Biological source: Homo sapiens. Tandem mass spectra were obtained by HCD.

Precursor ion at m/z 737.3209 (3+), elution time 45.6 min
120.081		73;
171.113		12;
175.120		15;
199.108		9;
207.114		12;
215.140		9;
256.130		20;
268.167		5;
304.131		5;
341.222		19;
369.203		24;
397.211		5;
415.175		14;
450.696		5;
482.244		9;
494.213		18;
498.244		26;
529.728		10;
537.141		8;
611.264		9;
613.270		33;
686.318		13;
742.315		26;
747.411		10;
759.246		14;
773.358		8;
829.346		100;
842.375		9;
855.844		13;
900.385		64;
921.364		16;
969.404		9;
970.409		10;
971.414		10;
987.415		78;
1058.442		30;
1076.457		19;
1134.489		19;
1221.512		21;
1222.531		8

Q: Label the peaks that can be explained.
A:
175.120  y1
369.203  y3
498.244  y4
613.270  y5
742.315  y6
829.346  y7
415.175  y7^2+
900.385  y8
450.696  y8^2+
987.415  y9
494.213  y9^2+
1134.489  y10
1221.512  y11
611.264  y11^2+
855.844  y16^2+
921.364  y17^2+
199.108  b2
256.130  b3
686.318  b7
773.358  b8
1076.457  b11
969.404  y9-18
482.244  b5-18
842.375  b9-18
971.414  b10-18
1058.442  b11-18
171.113  a2
268.167  int PGL
120.081  immonium F
970.409  y9-18 iso1

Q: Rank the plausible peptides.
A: TPGLMGESSESFSASEDEGHR
Probability: 99%